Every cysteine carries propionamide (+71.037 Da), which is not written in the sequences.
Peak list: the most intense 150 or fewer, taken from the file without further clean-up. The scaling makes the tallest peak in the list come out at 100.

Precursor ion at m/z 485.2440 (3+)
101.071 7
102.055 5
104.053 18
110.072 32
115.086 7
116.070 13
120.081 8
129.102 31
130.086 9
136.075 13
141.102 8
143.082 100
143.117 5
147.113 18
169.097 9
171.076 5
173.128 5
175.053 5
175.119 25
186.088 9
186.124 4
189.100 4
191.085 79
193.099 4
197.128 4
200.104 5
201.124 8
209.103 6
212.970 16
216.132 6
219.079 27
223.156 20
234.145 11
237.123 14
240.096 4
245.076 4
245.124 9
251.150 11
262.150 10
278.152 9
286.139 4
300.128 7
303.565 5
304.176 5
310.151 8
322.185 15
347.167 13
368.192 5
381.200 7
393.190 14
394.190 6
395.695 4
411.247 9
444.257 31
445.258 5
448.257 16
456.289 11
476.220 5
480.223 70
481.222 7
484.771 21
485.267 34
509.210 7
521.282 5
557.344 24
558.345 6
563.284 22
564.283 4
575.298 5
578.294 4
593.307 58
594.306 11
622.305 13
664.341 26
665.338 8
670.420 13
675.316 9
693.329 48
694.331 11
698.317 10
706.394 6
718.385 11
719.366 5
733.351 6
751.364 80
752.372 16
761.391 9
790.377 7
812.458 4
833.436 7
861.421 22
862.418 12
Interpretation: ALHAQGDPALSMSR (near certain, 99%)
Calculated monoisotopic mass: 1452.7143 Da
Mass error: -2.9 ppm
Bonds covered: 10 of 13
Protein match: Protein farnesyltransferase subunit beta (FNTB, P49355)
Protein's organism: Bos taurus
Observed mass: 1452.710 Da
Order taken from the database: A1-H3, A4-Q5
Annotation:
101.071,imm. Q
104.053,imm. M
110.072,imm. H
175.119,y1
245.124,y2-NH3
262.150,y2
304.176,b3-H2O
322.185,b3
347.167,b7 2+
381.200,y7 2+
393.190,y3
394.190,y3 M+1
395.695,b8 2+
480.223,y4
481.222,y4 M+1
521.282,b5
575.298,y5-H2O
578.294,b6
593.307,y5
594.306,y5 M+1
664.341,y6
665.338,a7
675.316,b7-H2O
693.329,b7
694.331,b7 M+1
761.391,y7
790.377,b8
861.421,b9
862.418,b9 M+1

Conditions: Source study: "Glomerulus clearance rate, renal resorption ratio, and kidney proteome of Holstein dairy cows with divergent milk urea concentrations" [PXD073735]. The specimen is from Bos taurus. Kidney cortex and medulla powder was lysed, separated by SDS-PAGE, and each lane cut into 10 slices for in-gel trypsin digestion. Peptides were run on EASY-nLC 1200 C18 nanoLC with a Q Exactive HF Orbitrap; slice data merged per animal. Recorded for this sample: strain: German Holstein; material: kidney cortex and medulla; medium: total mixed ration, 15% crude protein. Protein digestion was performed with trypsin. The mass spectrometer was Q Exactive HF.